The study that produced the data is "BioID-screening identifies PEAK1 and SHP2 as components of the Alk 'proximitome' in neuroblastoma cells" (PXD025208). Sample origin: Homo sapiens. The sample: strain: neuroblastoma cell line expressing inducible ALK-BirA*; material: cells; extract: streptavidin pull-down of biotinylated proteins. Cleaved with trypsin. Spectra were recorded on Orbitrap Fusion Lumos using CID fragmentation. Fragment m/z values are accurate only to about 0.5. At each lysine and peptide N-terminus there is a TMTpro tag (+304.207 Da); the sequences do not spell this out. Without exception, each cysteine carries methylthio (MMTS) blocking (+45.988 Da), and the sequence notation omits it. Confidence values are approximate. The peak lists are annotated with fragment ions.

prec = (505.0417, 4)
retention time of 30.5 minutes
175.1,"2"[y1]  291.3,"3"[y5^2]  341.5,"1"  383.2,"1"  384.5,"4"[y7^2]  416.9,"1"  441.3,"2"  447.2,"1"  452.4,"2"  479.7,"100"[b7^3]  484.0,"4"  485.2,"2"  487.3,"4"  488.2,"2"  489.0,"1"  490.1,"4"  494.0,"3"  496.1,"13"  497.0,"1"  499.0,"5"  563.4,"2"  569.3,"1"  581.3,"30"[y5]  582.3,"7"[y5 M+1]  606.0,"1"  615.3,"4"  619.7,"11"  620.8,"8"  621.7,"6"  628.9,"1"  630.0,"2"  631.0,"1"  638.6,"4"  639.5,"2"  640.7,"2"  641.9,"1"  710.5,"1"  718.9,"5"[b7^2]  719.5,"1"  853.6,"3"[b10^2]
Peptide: RKEEVADPTAHR
Assignment confidence: 0.99
Other candidates: none close
Molecular formula: C74[13C]14H147N23[15N]4O26 | Mass error: +0.8 ppm | Cleavages seen: 4 of 11 | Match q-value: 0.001 | Protein match: KN motif and ankyrin repeat domain-containing protein 2 (KANK2, Q63ZY3) | Location: 485-496 | Species: Homo sapiens | Observed mass: 2016.138 Da | Order taken from the database: R1-V5, A6-D7, P8-A10